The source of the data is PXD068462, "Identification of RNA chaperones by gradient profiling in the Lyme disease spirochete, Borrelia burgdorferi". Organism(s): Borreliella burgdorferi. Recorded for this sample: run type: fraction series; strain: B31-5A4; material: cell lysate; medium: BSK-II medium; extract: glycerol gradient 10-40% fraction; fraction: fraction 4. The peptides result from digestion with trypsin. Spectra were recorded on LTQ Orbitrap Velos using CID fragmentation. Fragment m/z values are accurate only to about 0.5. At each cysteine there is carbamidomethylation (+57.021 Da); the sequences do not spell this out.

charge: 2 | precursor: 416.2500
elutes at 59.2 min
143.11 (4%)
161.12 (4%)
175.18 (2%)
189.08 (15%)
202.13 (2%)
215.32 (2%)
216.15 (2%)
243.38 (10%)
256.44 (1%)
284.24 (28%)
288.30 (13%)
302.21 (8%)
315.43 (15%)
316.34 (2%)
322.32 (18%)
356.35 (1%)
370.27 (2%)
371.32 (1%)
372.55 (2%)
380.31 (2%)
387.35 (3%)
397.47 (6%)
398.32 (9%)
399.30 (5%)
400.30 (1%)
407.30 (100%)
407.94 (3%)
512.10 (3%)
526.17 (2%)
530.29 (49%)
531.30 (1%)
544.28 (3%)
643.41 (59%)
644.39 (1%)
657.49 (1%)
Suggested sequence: STILELR [0.95]
Modifications: none; Chemical formula: C36H66N10O12; Monoisotopic mass: 830.4862 Da; Mass error: -0.9 ppm; Bonds covered: 4 of 6; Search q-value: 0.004; Source protein: RNA-binding protein KhpA (khpA, O51639)
Assigned peaks:
161.12  a2
175.18  y1
189.08  b2
284.24  b3-18
288.30  y2
302.21  b3
322.32  y5^2+
387.35  a4
407.30  precursor-18^2+
530.29  y4
531.30  y4 M+1
544.28  b5
643.41  y5
644.39  y5 M+1